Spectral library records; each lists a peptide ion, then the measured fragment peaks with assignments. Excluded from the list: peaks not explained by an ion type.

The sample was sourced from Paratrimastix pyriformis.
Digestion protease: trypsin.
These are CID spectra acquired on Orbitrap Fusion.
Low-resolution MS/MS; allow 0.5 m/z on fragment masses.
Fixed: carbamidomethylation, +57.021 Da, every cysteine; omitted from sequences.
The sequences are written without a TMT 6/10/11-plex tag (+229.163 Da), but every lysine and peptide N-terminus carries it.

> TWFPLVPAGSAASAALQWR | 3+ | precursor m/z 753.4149
344.10|4 <y2-17>; 361.29|32 <y2>; 362.23|6 <y2 13C>; 489.30|41 <y3 or a2>; 517.22|4 <b2>
600.07|8 <b9(2+)>; 602.30|34 <y4>; 603.31|13 <y4 13C>; 634.30|16 <b10-18(2+) or y13-18(2+)>; 643.23|42 <y13(2+) or b10(2+)>
664.35|18 <b3>; 665.40|7 <b3 13C>; 670.05|42 <b11-18(2+)>; 673.36|31 <y5>; 674.39|14 <y5 13C>
678.99|21 <b11(2+)>; 692.99|5 <y14(2+)>; 705.55|4 <b12-18(2+)>; 714.72|44 <b12(2+)>; 744.29|17 <y6>
745.34|9 <y6 13C>; 828.77|23 <b15(2+)>; 831.38|25 <y7>; 832.58|13 <y7 13C>; 874.57|15 <b5>
875.50|7 <b5 13C>; 884.42|4 <y8-18>; 885.91|58 <b16(2+)>; 902.43|22 <y8>; 903.61|15 <y8 13C>
950.01|9 <b17(2+)>; 973.51|100 <y9 or b6>; 1043.04|41 <b18(2+)>
Assignment confidence: 99%

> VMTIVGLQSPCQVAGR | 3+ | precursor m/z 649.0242
232.16|18 <y2>; 303.12|16 <y3>; 394.30|49 <y7(2+)>; 415.85|38 <b6(2+)>; 437.77|35 <y8(2+)>
472.31|41 <b7(2+)>; 501.70|16 <y9(2+)>; 530.20|10 <y5>; 561.40|13 <b3>; 570.90|100 <b9-18(2+)>
577.93|17 <y11-18(2+)>; 579.86|100 <b9(2+)>; 586.66|18 <y11(2+)>; 619.43|11 <b10-18(2+)>; 627.34|10 <y12-18(2+)>
674.40|20 <b4>; 769.35|7 <y7-18>; 773.52|53 <b5>; 787.39|95 <y7>; 812.93|9 <b13-18(2+)>
821.98|44 <b13(2+)>; 830.51|73 <b6>; 848.61|8 <b14-18(2+)>; 857.64|33 <b14(2+)>; 874.53|81 <y8>
886.12|16 <b15(2+)>; 943.48|20 <b7>; 1002.47|17 <y9>; 1071.65|26 <b8>; 1158.62|16 <b9>
Assignment confidence: 99%

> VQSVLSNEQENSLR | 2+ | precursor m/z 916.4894
301.29|23 <a1>; 329.25|46 <b1>; 472.25|22 <y4-17>; 489.21|38 <y4>; 526.41|13 <b3-18>
625.33|23 <b4-18>; 643.32|58 <b4>; 746.26|44 <y6>; 756.45|63 <b5>; 843.57|21 <b6>
1058.47|15 <y9-18>; 1076.56|75 <y9>; 1086.62|68 <b8>; 1189.60|100 <y10>; 1190.42|31 <y10 13C>
1214.80|20 <b9>; 1288.58|24 <y11>; 1315.84|14 <a10>; 1343.72|40 <b10>; 1375.82|79 <y12>
1457.71|16 <b11>; 1486.76|33 <y13-17>; 1503.72|77 <y13>; 1504.80|14 <y13 13C>; 1544.73|16 <b12>
1657.88|22 <b13>
Assignment confidence: 99%